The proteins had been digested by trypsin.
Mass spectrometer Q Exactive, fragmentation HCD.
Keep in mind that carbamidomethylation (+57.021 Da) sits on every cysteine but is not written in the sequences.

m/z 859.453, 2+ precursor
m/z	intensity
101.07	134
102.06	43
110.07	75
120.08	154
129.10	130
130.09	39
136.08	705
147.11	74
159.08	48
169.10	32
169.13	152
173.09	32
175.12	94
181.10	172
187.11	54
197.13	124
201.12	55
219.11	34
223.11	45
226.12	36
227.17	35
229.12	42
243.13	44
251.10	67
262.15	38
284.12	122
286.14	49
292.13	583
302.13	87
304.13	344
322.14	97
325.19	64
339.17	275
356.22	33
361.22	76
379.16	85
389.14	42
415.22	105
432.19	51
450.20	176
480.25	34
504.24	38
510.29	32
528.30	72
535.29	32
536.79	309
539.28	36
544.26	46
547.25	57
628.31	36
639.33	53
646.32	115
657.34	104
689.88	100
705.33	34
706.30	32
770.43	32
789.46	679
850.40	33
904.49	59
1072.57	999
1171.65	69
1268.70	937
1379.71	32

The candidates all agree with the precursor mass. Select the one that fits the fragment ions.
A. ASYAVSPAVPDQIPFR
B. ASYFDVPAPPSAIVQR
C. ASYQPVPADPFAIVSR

C: ASYQPVPADPFAIVSR.

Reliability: confident
Assignments:
175.12 → y1 +R
262.15 → y2 +S
361.22 → y3 +V
789.46 → y7
904.49 → y8 +D
1072.57 → y10 +PA
536.79 → y10^2
1171.65 → y11 +V
1268.70 → y12 +P
159.08 → b2 +AS
322.14 → b3 +Y
450.20 → b4 +Q
547.25 → b5 +P
646.32 → b6 +V
689.88 → y13-18^2
304.13 → b3-18
432.19 → b4-18
628.31 → b6-18
169.10 → int(PA)
169.13 → int(PV-28)
187.11 → int(VS)
197.13 → int(PV)
219.11 → int(FA)
223.11 → int(SY-28)
226.12 → int(QP)
251.10 → int(SY)
284.12 → int(PAD)
292.13 → int(YQ)
325.19 → int(QPV)
379.16 → int(SYQ)
480.25 → int(PVPAD)
101.07 → Q immonium
120.08 → F immonium
136.08 → Y immonium